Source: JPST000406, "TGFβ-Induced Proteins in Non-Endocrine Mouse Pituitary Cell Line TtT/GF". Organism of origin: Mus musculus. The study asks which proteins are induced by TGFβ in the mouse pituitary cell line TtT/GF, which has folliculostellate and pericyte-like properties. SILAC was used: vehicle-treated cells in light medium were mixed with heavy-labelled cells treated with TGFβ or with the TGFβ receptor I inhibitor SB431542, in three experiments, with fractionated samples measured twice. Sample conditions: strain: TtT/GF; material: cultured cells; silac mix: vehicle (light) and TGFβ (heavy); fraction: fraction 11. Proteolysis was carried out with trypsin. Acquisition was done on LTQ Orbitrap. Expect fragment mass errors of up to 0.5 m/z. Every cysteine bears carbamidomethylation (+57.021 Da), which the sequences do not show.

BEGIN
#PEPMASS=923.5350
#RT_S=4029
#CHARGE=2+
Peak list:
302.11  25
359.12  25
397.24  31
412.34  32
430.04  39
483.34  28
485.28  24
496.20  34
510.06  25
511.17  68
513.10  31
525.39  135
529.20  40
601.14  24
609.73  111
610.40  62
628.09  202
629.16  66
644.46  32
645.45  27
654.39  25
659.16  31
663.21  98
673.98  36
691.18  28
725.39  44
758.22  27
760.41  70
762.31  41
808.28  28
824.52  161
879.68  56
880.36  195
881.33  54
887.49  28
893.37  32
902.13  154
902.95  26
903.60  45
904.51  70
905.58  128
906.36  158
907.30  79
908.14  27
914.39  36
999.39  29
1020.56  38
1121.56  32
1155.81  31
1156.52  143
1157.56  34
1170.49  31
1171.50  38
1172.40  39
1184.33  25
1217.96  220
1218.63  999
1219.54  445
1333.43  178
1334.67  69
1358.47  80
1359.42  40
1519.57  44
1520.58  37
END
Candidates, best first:
- VVGAWDPTVPVAEIK(+6)PR(+6): confident, 99%
PTMs: a heavy SILAC label on K15 and a heavy SILAC label on R17
Elemental formula: C73[13C]12H136N22O23
Theoretical neutral mass: 1845.0551 Da
Order not fixed by the main ion series: V1-A4, P7-T8, V9-P10, V11-A12, K15-R17
Identified fragments: {"y3": 412.34, "a5": 485.28, "b5": 513.10, "y4": 525.39, "y11(2+)": 609.73, "b6": 628.09, "b6 13C": 629.16, "y5": 654.39, "y13(2+)": 760.41, "b8-H2O": 808.28, "y7": 824.52, "y8-H2O": 903.60, "y8-NH3": 904.51, "precursor-H2O(2+)": 914.39, "y9": 1020.56, "y11": 1218.63, "y11 13C": 1219.54, "y12": 1333.43}